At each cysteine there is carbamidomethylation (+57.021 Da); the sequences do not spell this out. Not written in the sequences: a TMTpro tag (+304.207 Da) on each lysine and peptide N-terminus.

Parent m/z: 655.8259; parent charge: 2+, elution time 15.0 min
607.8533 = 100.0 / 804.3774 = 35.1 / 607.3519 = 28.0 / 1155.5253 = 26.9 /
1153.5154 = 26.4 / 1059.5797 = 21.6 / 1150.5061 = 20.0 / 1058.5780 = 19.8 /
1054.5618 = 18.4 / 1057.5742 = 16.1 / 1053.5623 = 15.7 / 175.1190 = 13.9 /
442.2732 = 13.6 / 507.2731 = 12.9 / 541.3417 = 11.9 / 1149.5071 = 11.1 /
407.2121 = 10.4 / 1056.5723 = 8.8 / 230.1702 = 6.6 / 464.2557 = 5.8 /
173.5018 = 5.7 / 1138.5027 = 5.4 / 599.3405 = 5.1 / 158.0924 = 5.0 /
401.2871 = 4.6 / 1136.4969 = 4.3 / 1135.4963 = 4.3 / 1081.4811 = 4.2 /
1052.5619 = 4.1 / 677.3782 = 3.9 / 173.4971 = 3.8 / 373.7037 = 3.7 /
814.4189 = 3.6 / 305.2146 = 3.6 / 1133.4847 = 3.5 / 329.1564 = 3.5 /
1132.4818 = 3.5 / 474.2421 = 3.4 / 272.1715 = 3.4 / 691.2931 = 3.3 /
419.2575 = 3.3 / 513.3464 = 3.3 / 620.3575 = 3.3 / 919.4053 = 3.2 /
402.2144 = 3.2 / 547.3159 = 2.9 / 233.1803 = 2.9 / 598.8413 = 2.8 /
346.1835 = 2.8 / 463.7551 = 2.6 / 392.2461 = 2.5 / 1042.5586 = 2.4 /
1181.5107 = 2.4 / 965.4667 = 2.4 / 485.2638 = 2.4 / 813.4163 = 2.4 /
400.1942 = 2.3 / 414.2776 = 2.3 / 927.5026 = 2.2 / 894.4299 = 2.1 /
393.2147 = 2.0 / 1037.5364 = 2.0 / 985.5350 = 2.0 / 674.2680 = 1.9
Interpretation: SDLGCGAGGGR
Est. probability: 99%
Modifications: only the fixed ones; Molecular formula: C45[13C]7H88N16[15N]2O19S; Theoretical neutral mass: 1309.6369 Da; Share of listed intensity explained: 19%; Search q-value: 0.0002; Order taken from the database: none
Assignments: 175.1190 (y1+); 346.1835 (y4+); 474.2421 (y6+); 691.2931 (y8+); 804.3774 (y9+); 919.4053 (y10+); 392.2461 (b1+); 507.2731 (b2+); 620.3575 (b3+); 677.3782 (b4+); 894.4299 (b6+); 965.4667 (b7+); 158.0924 (y1-NH3+); 329.1564 (y4-NH3+); 400.1942 (y5-NH3+); 674.2680 (y8-NH3+); 305.2146 (intact tag)

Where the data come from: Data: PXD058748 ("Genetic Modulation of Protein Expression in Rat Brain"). Source species: Rattus norvegicus. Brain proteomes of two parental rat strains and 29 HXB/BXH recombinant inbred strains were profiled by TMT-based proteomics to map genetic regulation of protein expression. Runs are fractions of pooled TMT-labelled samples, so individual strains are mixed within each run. The sample: material: whole brain. The enzyme used for digestion was trypsin. Acquired on Orbitrap Fusion with HCD.